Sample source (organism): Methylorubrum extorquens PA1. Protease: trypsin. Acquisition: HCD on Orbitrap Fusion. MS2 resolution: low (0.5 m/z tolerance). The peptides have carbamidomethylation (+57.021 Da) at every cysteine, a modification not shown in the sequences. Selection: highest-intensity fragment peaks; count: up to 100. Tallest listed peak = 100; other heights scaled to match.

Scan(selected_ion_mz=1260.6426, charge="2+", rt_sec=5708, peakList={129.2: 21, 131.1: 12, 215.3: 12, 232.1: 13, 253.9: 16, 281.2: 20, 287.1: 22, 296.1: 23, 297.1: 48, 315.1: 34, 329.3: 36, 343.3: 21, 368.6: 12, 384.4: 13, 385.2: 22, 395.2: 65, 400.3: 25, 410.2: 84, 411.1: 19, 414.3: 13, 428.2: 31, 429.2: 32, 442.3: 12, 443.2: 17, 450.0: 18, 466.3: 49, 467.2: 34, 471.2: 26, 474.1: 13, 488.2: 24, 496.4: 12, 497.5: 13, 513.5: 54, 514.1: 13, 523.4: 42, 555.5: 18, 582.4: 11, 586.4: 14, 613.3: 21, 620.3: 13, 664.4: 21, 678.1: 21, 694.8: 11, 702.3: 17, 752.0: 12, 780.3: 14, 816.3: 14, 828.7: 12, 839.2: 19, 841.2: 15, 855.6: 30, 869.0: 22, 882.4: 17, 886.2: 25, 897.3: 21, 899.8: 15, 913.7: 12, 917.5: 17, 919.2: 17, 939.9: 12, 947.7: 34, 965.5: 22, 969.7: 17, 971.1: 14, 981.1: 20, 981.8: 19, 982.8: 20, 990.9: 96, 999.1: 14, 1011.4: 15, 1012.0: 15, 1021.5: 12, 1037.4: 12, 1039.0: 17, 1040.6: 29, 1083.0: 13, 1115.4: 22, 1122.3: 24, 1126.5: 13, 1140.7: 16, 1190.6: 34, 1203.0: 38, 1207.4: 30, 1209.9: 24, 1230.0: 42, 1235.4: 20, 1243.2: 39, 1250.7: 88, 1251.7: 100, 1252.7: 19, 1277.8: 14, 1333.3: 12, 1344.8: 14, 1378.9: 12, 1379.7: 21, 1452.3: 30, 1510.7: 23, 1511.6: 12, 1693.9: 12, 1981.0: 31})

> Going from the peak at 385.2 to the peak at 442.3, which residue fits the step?
The gap amounts to 57.1; the matching residue is glycine (G) at residue mass 57.0.

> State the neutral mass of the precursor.
2519.271 Da. Working: subtract the proton mass 1.00728 from the m/z, then multiply by 2.

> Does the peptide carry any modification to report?
No, none to report.

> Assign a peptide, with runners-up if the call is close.
LISAGVPMNQMQPLGQELFAYGR, almost certain

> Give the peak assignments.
{"232.1": "y2", "395.2": "y3", "466.3": "y4", "613.3": "y5", "1040.6": "y9", "1250.7": "y11", "1378.9": "y12", "990.9": "y17^2", "385.2": "b4", "442.3": "b5", "215.3": "y2-NH3", "523.4": "b6-H2O", "414.3": "a5", "513.5": "a6", "855.6": "y7 or a9", "1251.7": "p-H2O^2"}

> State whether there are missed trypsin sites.
Zero.

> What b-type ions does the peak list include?
b4 and b5.

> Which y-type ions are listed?
y2, y3, y4, y5, y9, y11, y12 and y17.